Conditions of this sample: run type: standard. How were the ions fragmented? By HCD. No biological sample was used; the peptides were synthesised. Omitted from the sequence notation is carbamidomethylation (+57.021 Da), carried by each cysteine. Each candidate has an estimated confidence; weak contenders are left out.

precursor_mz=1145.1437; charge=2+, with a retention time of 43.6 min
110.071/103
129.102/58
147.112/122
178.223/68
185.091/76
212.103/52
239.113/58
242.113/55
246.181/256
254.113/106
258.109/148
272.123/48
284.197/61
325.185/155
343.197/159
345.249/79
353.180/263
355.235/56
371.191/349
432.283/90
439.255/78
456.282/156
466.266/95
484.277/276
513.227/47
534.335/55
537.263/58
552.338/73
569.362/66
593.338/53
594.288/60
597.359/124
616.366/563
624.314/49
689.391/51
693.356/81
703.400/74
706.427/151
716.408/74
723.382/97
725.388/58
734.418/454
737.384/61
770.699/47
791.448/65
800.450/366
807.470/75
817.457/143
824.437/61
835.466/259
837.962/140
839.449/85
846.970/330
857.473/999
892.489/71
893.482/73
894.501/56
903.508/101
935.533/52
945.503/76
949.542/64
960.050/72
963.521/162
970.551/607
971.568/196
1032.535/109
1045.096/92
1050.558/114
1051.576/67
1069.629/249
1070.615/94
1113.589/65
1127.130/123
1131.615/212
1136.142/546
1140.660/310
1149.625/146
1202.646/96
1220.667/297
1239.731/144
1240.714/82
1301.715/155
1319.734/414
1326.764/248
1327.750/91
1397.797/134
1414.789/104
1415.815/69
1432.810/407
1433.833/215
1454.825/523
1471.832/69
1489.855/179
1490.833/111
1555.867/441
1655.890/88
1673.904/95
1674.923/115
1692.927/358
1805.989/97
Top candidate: EAGLLLHTGASVAVLGPSPSSVVK (99%)
Formula: C102H173N27O32
Precursor mass error: -0.5 ppm
Intensity explained: 81%
Cleavages seen: 21 of 23
Stretches of unproven order: E1-A2, P19-S20
Ions assigned: immonium H = 110.071 | y1-H2O = 129.102 | y1 = 147.112 | PS internal = 185.091 | HT internal = 239.113 | GPS internal = 242.113 | y2 = 246.181 | SPS-H2O internal = 254.113 | b3 = 258.109 | SPS internal = 272.123 | GLL internal = 284.197 | a4 = 343.197 | y3 = 345.249 | b4-H2O = 353.180 | AGLL internal = 355.235 | b4 = 371.191 | y4 = 432.283 | a5 = 456.282 | b5-H2O = 466.266 | b5 = 484.277 | a6 = 569.362 | b6 = 597.359 | y6 = 616.366 | y7 = 703.400 | a7 = 706.427 | b7-H2O = 716.408 | b7 = 734.418 | y8 = 800.450 | a8 = 807.470 | b8-H2O = 817.457 | b8 = 835.466 | y18-H2O²⁺ = 837.962 | y18²⁺ = 846.970 | y9 = 857.473 | b9 = 892.489 | y19-H2O²⁺ = 894.501 | y19²⁺ = 903.508 | a10 = 935.533 | b10-H2O = 945.503 | y20²⁺ = 960.050 | b10 = 963.521 | y10 = 970.551 | b11-H2O = 1032.535 | y22²⁺ = 1045.096 | b11 = 1050.558 | y11 = 1069.629 | b12-H2O = 1131.615 | parent-H2O²⁺ = 1136.142 | y12 = 1140.660 | b12 = 1149.625 | b13-H2O = 1202.646 | b13 = 1220.667 | y13 = 1239.731 | b14-H2O = 1301.715 | b14 = 1319.734 | y14 = 1326.764 | y15 = 1397.797 | b15-H2O = 1414.789 | b15 = 1432.810 | y16 = 1454.825 | b16-H2O = 1471.832 | y17 = 1555.867 | b18 = 1673.904 | y18-H2O = 1674.923 | y18 = 1692.927